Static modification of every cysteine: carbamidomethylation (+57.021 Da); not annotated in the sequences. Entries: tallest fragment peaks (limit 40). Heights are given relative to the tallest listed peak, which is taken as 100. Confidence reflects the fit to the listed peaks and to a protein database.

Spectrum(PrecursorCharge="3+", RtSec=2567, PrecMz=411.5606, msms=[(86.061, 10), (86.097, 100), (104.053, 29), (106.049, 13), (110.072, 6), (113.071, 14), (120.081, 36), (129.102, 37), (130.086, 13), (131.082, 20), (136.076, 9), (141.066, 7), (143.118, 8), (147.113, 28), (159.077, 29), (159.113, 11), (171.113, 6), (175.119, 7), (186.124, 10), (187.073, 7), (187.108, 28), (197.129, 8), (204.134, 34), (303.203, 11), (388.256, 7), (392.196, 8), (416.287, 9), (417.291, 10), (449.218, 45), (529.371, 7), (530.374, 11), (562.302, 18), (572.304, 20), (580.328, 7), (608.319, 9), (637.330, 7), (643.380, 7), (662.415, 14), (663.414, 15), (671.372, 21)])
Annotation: 86.097 = imm L/I; 104.053 = imm M; 129.102 = y1-H2O+; 130.086 = y1-NH3+; 143.118 = int LG-CO; 147.113 = y1+; 159.077 = int GE-CO; 171.113 = int LG; 186.124 = b2+; 187.073 = int GE; 187.108 = y2-NH3+; 204.134 = y2+; 392.196 = y4+; 449.218 = y5+; 562.302 = y6+; 572.304 = b6+; 643.380 = a7+; 671.372 = b7+
Putative IDs: {"KGELSGVLGGMGK": "confident, 99%"}
Modifications: none
Chemical formula: C52H93N15O17S
Precursor mass error: +0.4 ppm
Matched intensity: 65%
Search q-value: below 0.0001
From protein: Phenylalanine--tRNA ligase alpha subunit (pheS, Q1D6E0)
Residues: 36-48
Taxon: Myxococcus xanthus
Observed mass: 1231.660 Da
Stretches of unproven order: K1-G2, E3-G6, G10-M11

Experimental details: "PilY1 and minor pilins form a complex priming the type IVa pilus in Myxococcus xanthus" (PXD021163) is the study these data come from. The specimen is from Myxococcus xanthus DK 1622. Cells lysed in 2% SLS at 95 °C, reduced (TCEP), alkylated (iodoacetamide), acetone precipitated, trypsin digested, C18 desalted; nanoLC C18 120 min gradient on Q Exactive Plus, data-dependent MS/MS, label-free quantification (iBAQ). Experimental condition: strain: DK1622 derivative. The protease here was trypsin.